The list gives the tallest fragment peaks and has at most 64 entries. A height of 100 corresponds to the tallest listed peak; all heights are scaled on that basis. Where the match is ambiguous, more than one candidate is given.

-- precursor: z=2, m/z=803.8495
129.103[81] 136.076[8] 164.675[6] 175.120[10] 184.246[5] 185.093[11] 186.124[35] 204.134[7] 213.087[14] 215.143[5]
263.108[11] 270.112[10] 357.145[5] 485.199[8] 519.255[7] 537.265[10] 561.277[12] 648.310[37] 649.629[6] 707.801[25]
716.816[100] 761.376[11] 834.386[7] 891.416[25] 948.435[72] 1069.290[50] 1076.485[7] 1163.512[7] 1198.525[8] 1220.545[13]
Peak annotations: 175.120: y1 | 561.277: y5 | 648.310: y6 | 834.386: y7 | 891.416: y8 | 948.435: y9 | 1076.485: y10 | 1163.512: y11 | 1220.545: y12 | 716.816: y14++ | 707.801: y14-H2O++ | 185.093: int(SP) | 213.087: int(PD) | 270.112: int(PDG) | 357.145: int(SPDG) | 485.199: int(PDGSQ)
Peptide call: SSPDGSQGGWSGSNQR
Match confidence: firm
Modified residues: none
Error: +4.8 ppm
Bonds covered: 10 of 15
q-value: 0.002
Protein: RRM domain-containing protein (NEMVEDRAFT_v1g115454, A7SEP3)
Location: 321-336
Taxon: Nematostella vectensis
Specificity: one end was not made by the enzyme
Order not shown by the fragments: P3-D4, G12-Q15

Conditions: The origin of the sample is Nematostella vectensis. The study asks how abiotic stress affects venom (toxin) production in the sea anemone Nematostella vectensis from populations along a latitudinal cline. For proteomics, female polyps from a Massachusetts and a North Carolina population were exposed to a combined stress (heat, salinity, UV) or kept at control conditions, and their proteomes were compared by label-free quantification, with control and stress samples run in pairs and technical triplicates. Three female polyps per tube frozen in liquid nitrogen, lysed in 8 M urea/400 mM ammonium bicarbonate, centrifuged, BCA assay; 10 µg protein analysed by LC-MS/MS on Q Exactive Plus, label-free quantification, technical triplicates. The sample: material: whole polyps (3 females pooled); strain: North Carolina population; treatment: control (20 °C, normal conditions). The proteins were cleaved with trypsin. The peptide ions were fragmented by HCD.